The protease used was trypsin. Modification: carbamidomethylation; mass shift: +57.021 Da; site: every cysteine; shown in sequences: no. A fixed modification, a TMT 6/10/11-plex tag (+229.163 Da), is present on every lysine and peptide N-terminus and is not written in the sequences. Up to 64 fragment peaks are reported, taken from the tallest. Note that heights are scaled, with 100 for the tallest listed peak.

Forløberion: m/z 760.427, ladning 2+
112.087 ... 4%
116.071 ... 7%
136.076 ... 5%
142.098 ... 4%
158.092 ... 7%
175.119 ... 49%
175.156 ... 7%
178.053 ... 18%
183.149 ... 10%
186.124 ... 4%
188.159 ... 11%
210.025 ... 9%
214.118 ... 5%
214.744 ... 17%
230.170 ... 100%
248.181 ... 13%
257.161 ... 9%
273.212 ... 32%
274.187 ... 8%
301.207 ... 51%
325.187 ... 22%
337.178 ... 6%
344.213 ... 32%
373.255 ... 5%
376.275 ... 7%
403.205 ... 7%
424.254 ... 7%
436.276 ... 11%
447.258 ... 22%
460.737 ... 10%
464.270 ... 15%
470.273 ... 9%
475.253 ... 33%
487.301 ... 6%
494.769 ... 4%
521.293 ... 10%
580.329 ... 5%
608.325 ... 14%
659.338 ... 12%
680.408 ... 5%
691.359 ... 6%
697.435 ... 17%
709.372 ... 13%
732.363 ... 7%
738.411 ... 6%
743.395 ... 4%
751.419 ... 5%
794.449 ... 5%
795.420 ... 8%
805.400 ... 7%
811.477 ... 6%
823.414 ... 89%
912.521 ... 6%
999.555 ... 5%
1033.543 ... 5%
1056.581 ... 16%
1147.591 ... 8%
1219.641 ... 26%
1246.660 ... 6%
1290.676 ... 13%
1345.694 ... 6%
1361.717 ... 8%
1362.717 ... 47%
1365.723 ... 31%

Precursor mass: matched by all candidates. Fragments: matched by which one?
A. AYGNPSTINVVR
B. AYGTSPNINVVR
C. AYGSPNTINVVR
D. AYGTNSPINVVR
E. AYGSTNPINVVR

Option E. Matched b and y ions: 13 for A, 15 for B, 15 for C, 15 for D and 19 for E.

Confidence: high
Fragment matches: 175.119 (y1), 274.187 (y2), 373.255 (y3), 487.301 (y4), 697.435 (y6), 811.477 (y7), 912.521 (y8), 999.555 (y9), 1056.581 (y10), 1219.641 (y11), 301.207 (b1), 464.270 (b2), 521.293 (b3), 608.325 (b4), 709.372 (b5), 823.414 (b6), 1033.543 (b8), 1147.591 (b9), 1246.660 (b10), 158.092 (y1-NH3), 257.161 (y2-NH3), 470.273 (y4-NH3), 680.408 (y6-NH3), 794.449 (y7-NH3), 691.359 (b5-H2O), 805.400 (b6-H2O), 273.212 (a1), 436.276 (a2), 580.329 (a4), 795.420 (a6), 751.419 (precursor-H2O++), 186.124 (int. NV-CO), 214.118 (int. NV), 325.187 (int. NPI), 424.254 (int. PINV), 112.087 (imm(R-NH3)), 136.076 (imm(Y)), 230.170 (tag ion)